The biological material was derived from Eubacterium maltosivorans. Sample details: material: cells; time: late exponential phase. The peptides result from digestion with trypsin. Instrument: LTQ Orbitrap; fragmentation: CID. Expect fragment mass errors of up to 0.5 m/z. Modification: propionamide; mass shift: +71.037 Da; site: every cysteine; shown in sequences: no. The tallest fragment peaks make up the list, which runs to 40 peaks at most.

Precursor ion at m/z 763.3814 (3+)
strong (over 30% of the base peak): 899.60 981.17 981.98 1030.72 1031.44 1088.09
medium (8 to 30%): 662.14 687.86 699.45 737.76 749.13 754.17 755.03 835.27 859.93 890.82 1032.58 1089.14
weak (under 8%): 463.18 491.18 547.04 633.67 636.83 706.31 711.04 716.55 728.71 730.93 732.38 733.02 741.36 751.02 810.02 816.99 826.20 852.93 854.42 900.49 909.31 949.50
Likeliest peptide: IDVYEEESAPLVGYYDKLGK (90%)
PTMs: none; Molecular formula: C105H158N22O35; Intensity explained: 54%; Bond coverage: 7 of 19; Species: Eubacterium maltosivorans; Order taken from the database: E7-S8, A9-K20
Annotated peaks:
662.14  y12 2+
835.27  y15 2+
899.60  y16 2+
981.17  y17 2+
1030.72  y18 2+
1088.09  y19 2+
491.18  b4
749.13  b6